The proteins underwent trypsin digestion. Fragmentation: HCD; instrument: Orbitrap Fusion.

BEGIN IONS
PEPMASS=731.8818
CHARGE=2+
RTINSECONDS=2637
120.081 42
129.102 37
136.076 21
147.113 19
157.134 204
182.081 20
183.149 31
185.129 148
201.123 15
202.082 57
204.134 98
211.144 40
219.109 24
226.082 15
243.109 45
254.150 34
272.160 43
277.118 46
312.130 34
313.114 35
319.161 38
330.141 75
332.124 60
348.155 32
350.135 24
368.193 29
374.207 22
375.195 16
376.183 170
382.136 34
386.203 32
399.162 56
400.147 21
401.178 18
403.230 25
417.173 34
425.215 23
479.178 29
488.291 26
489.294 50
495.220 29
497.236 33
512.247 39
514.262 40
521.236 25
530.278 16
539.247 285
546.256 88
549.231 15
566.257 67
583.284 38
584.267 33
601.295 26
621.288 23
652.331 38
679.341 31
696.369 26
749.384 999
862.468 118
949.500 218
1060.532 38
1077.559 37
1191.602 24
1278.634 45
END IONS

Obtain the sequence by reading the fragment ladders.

Taking the precursor at m/z 731.8818 with its charge of 2+, we get a neutral mass of 1461.749 Da.

Stepping through the y ions from the C-terminus, beginning from water plus a proton (19.018):
y1 147.113: +128.095 = K
y2 204.134: +57.021 = G
y3 319.161: +115.027 = D
y4 376.183: +57.022 = G
y5 539.247: +163.064 = Y
y6 652.331: +113.084 = L/I
y7 749.384: +97.053 = P
y8 862.468: +113.084 = L/I
y9 949.500: +87.032 = S
y10 1077.559: +128.059 = Q
y11 1191.602: +114.043 = N
y12 1278.634: +87.032 = S
MH+ - last y ion: 184.12 = a gap, perhaps A + L/I

With a proton (1.007) as the starting point, the b ladder from the N-terminus reads:
b2 185.129: +184.122 = a gap, perhaps A + L/I
b3 272.160: +87.031 = S
b4 386.203: +114.043 = N
b5 514.262: +128.059 = Q
b6 601.295: +87.033 = S

Combined: [184.122 Da]SNQSLPLYGDGK. These steps give only the mass of each gap. L stands for leucine or isoleucine, which have the same mass.

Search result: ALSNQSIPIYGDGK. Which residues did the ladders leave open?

Gap 184.122 -> AL (184.121)
The peptide's calculated mass is 1461.746 Da.

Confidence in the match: secure
Peak labels: 129.102 y1-18 | 136.076 imm(Y) | 147.113 y1 | 157.134 a2 | 183.149 internal-IP-28 | 185.129 b2 | 201.123 internal-LS | 202.082 internal-SN | 204.134 y2 | 211.144 internal-IP | 243.109 internal-NQ | 254.150 b3-18 | 272.160 b3 | 312.130 internal-SNQ-18 | 319.161 y3 | 330.141 internal-SNQ | 368.193 b4-18 | 374.207 internal-PIY | 375.195 y7^2+ | 376.183 y4 | 386.203 b4 | 417.173 internal-SNQS | 497.236 b5-17 | 514.262 b5 | 521.236 y5-18 | 530.278 y10-18^2+ | 539.247 y5 | 546.256 internal-PIYGD | 583.284 b6-18 | 584.267 b6-17 | 601.295 b6 | 652.331 y6 | 696.369 y13^2+ | 749.384 y7 | 862.468 y8 | 949.500 y9 | 1060.532 y10-17 | 1077.559 y10 | 1191.602 y11 | 1278.634 y12